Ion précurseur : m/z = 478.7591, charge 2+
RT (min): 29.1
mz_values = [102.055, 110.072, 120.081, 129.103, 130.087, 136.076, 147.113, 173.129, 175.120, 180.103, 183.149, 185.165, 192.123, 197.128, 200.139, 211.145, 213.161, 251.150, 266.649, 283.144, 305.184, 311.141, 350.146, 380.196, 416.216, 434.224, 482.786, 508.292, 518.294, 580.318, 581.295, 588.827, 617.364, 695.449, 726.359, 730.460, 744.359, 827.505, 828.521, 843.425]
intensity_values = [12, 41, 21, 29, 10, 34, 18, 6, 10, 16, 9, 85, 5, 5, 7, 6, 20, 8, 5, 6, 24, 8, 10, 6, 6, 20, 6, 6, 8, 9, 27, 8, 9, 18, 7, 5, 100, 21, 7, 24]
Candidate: LVYFQ(+0.98)GTK
P(correct): 60%
Observed mass: 955.504 Da
Marked peaks:
- y6, 744.359
- a2, 185.165
- immonium Y, 136.076
- y1-H2O, 129.103
- y5, 581.295
- y7, 843.425
- y3, 305.184
- immonium F, 120.081
- y4, 434.224
- b2, 213.161
- y1, 147.113
- y1-NH3, 130.087
- YF internal, 311.141
- YF-CO internal, 283.144
- y4-H2O, 416.216

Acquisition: The biological source of the sample is Homo sapiens. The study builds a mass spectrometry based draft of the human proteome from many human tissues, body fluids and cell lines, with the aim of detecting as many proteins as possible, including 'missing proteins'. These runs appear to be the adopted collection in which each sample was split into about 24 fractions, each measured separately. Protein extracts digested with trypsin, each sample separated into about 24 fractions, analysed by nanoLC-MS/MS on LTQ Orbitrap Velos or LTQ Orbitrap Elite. The digesting enzyme was trypsin. Fragmentation was done with HCD.